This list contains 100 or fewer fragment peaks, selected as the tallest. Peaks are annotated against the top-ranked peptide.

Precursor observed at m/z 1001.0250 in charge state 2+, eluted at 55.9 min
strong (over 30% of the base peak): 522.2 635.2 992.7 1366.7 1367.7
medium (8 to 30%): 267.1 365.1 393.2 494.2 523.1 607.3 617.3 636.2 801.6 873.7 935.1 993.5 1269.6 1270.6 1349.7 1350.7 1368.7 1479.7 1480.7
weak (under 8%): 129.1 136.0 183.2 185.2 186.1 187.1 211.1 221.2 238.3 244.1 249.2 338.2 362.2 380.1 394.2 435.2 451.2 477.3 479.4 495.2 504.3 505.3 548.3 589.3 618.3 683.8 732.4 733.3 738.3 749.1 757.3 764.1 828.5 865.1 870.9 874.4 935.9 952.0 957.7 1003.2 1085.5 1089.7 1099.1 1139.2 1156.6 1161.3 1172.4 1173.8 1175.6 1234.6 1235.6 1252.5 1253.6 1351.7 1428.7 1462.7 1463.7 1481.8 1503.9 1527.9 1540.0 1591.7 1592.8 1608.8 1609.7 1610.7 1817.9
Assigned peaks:
- 828.5: y7
- 1085.5: y9
- 1269.6: y11
- 1366.7: y12
- 683.8: y12^2
- 1479.7: y13
- 873.7: y15^2
- 185.2: b2
- 393.2: b4
- 522.2: b5
- 635.2: b6
- 732.4: b7
- 935.1: b17^2
- 244.1: y2-18
- 1252.5: y11-17
- 1349.7: y12-17
- 1462.7: y13-17
- 504.3: b5-18
- 617.3: b6-18
- 1156.6: b11-17
- 1609.7: b15-17
- 365.1: a4
- 494.2: a5
- 607.3: a6
- 394.2: b4 isotope
- 505.3: b5-18 isotope
- 523.1: b5 isotope
- 618.3: b6-18 isotope
- 636.2: b6 isotope
- 733.3: b7 isotope
- 1253.6: y11-17 isotope
- 1350.7: y12-17 isotope
- 1367.7: y12 isotope
- 1480.7: y13 isotope
- 1610.7: b15-17 isotope
Call: SPAHELPPSQEALRLLEN
Certainty: 99%
Other candidates: -
Calculated monoisotopic mass: 2000.0327 Da
Precursor mass error: +1.4 ppm
Share of listed intensity explained: 67%
Bonds covered: 9 of 17
Protein match: SLIT-ROBO Rho GTPase-activating protein 2 (Srgap2, A0A087WNM1)
Residues: 841-858
Protein's organism: Mus musculus
Order not shown by the fragments: S1-P2, P8-S9, Q10-E11, A12-E17

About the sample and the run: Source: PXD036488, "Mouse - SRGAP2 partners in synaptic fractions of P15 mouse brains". Source organism: Mus musculus. Sample conditions: strain: Swiss; material: brain synaptic membrane fraction; time: postnatal day 15; extract: co-immunoprecipitation, on-bead tryptic digest. Protease: trypsin. For these measurements the instrument was Orbitrap Fusion and fragmentation was done by HCD. Fragment m/z values are accurate only to about 0.5.